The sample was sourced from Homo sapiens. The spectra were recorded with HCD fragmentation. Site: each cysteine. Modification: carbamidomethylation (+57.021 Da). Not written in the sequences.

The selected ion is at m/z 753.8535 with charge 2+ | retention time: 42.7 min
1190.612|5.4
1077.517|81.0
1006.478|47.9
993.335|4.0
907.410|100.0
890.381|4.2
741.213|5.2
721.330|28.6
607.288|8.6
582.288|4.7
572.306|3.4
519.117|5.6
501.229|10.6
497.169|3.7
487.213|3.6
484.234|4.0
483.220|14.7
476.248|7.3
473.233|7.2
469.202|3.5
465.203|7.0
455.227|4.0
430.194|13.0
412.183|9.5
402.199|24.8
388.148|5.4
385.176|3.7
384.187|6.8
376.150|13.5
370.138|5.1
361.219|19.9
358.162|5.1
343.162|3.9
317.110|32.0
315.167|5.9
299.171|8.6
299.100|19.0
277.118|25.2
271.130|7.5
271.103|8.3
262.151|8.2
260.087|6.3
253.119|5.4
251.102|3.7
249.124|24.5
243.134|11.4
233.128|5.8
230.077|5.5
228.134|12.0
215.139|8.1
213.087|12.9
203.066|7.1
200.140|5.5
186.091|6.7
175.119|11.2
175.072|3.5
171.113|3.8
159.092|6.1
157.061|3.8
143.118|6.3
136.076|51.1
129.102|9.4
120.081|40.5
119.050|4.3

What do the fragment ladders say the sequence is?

The precursor sits at m/z 753.8535 with charge 2+, so the neutral mass is 1505.692 Da.

y ladder, starting at 19.018 for water plus a proton, read from the C-terminus:
y1 175.119: +156.101 = R
y2 262.151: +87.032 = S
y3 361.219: +99.068 = V
y4 476.248: +115.029 = D
y5 607.288: +131.040 = M
y6 721.330: +114.042 = N
y7 907.410: +186.080 = W
y8 1006.478: +99.068 = V
y9 1077.517: +71.039 = A
Remainder from the last y ion to MH+: 429.18 = a gap (residues unknown)

b ladder from the N-terminus, baseline proton = 1.007:
b2 203.066: +202.059 = possibly A + M, or D + S
b3 260.087: +57.021 = G
b4 317.110: +57.023 = G
b5 430.194: +113.084 = L/I
b6 501.229: +71.035 = A

Result: [202.059]GGLAVWNMDVSR, incomplete where a mass is shown. Leu and Ile weigh the same, so both are written L.

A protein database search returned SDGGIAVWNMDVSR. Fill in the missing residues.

202.059 Da is SD, whose residues add up to 202.059.
Calculated mass 1505.693 Da; observed 1505.692 Da.

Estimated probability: 0.99
Peaks accounted for: internal GI-CO at 143.12, immonium W at 159.09, internal GI at 171.11, a2 at 175.07, y1 at 175.12, b2 at 203.07, internal GGI at 228.13, internal DGG at 230.08, b3 at 260.09, y2 at 262.15, b4-H2O at 299.10, internal GGIA at 299.17, b4 at 317.11, internal DGGI at 343.16, y3 at 361.22, a5 at 402.20, b5-H2O at 412.18, b5 at 430.19, a6 at 473.23, y4 at 476.25, b6-H2O at 483.22, b6 at 501.23, b7-H2O at 582.29, y5 at 607.29, y6 at 721.33, y7-NH3 at 890.38, y7 at 907.41, y8 at 1006.48, y9 at 1077.52